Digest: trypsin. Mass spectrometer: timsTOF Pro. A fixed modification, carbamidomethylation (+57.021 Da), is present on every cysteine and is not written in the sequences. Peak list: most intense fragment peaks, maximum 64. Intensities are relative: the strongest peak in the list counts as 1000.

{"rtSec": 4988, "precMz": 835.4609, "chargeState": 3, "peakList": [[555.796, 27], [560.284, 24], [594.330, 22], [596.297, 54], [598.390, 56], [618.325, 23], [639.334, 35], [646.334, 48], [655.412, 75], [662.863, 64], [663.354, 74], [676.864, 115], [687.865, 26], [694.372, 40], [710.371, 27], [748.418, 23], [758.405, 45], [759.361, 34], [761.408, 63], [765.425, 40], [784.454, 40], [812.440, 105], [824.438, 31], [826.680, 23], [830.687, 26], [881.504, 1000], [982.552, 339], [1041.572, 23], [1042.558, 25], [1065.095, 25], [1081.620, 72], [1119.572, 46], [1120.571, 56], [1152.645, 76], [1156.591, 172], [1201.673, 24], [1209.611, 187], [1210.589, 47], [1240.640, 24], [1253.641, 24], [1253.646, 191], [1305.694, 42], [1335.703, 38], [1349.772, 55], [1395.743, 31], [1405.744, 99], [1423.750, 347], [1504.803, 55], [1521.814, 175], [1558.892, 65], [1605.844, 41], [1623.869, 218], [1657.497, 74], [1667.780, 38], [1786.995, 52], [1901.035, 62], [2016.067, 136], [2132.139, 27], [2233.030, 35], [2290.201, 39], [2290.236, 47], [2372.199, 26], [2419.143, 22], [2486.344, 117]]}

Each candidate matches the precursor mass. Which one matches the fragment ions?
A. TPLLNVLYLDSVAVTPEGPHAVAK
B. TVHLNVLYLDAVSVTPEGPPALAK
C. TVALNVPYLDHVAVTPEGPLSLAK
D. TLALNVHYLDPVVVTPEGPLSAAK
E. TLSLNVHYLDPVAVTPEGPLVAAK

E

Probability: 99%
Peak labels:
- 598.390: y6
- 618.325: b11-H2O++
- 655.412: y7
- 676.864: b12++
- 765.425: b7
- 784.454: y8
- 812.440: b15++
- 881.504: y9
- 982.552: y10
- 1041.572: b9
- 1081.620: y11
- 1152.645: y12
- 1156.591: b10
- 1253.646: b11
- 1335.703: b12-NH3
- 1405.744: b13-H2O
- 1423.750: b13
- 1504.803: b14-H2O
- 1558.892: y16-H2O
- 1605.844: b15-H2O
- 1623.869: b15
- 2290.236: y22